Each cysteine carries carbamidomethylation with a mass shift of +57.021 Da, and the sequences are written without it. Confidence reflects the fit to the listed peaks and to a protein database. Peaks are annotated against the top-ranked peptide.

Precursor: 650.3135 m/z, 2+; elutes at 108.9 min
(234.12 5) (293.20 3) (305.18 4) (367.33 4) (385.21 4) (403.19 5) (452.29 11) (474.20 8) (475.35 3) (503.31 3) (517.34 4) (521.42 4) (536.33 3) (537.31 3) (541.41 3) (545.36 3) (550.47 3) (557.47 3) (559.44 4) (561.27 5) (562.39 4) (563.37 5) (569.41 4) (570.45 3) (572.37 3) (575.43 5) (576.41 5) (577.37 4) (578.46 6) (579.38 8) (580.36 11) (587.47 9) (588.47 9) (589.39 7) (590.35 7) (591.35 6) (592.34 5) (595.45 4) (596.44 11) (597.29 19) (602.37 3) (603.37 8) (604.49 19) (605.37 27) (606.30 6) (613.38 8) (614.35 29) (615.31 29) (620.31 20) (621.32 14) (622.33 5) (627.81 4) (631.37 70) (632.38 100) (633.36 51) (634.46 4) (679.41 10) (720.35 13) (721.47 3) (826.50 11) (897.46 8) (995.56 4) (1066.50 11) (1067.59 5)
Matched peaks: b6 at 621.32 | b7 at 720.35 | b10 at 1066.50 | y5 at 580.36 | y4 at 452.29 | y7 at 826.50 | y6 at 679.41 | y8 at 897.46 | b5 at 474.20 | b6-H2O at 603.37 | b6 isotope at 622.33 | y2 at 234.12 | y5-NH3 at 563.37 | b10 isotope at 1067.59 | b4 at 403.19 | b4-H2O at 385.21 | b9 at 995.56 | y3 at 305.18 | b5 isotope at 475.35 | b7 isotope at 721.47
Candidate peptides: {"[Formyl]-STGEAFVQFASK": 0.80, "S[Formyl]TGEAFVQFASK": 0.10}
Positional isomers that this scan does not fully resolve.
Protein match: Heterogeneous nuclear ribonucleoprotein H3 (HNRNPH3, P31942); Species: Homo sapiens

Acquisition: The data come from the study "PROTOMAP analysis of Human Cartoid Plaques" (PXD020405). organism=Homo sapiens. The sample: material: carotid atherosclerotic plaque tissue; clinical group: carotid atherosclerosis; method: SDS-PAGE in-gel tryptic digest, label-free LC-MS/MS; fraction: gel band 15. Digestion enzyme: trypsin. Fragment ions were generated by CID. Fragment tolerance: 0.5 m/z.